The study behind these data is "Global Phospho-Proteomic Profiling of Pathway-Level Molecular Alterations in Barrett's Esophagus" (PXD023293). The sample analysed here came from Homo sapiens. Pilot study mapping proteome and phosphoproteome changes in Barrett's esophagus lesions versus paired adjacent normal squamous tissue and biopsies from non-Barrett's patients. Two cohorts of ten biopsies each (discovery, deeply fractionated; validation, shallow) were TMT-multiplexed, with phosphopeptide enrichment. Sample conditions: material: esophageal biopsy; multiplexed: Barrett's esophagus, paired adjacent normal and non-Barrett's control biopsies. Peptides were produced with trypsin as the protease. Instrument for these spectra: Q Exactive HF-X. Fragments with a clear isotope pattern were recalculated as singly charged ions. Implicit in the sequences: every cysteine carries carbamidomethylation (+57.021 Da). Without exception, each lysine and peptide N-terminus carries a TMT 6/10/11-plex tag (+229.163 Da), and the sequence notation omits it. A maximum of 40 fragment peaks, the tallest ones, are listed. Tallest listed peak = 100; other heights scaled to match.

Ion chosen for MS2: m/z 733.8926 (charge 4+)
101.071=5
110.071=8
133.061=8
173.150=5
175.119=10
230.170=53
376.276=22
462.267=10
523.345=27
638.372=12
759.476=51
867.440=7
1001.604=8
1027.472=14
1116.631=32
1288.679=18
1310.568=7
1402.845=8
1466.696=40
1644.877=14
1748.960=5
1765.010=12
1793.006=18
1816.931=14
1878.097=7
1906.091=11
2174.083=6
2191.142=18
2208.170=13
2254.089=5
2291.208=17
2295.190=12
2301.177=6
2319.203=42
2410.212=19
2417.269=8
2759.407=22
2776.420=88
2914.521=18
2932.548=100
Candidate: GKDIEDGDKFICNDDFK
Conf.: 99%
Molecular formula: C118[13C]16H210N26[15N]4O40S
Calculated monoisotopic mass: 2931.5459 Da
Precursor error: -1.6 ppm
Intensity explained: 57%
Backbone bonds with an ion: 10 of 16
Measured neutral mass: 2931.541 Da
Order taken from the database: G1-D3, I4-E5, G7-D8, K9-F10, N13-D14
Fragment annotation: 376.276 is y1, 523.345 is y2, 638.372 is y3, 867.440 is y5, 1027.472 is y6, 1644.877 is y9, 1816.931 is y11, 2174.083 is y14, 759.476 is b3, 1001.604 is b5, 1116.631 is b6, 1288.679 is b8, 1793.006 is b10, 1906.091 is b11, 2295.190 is b14, 2410.212 is b15, 1765.010 is a10, 1878.097 is a11, 2932.548 is parent, 230.170 is cleaved tag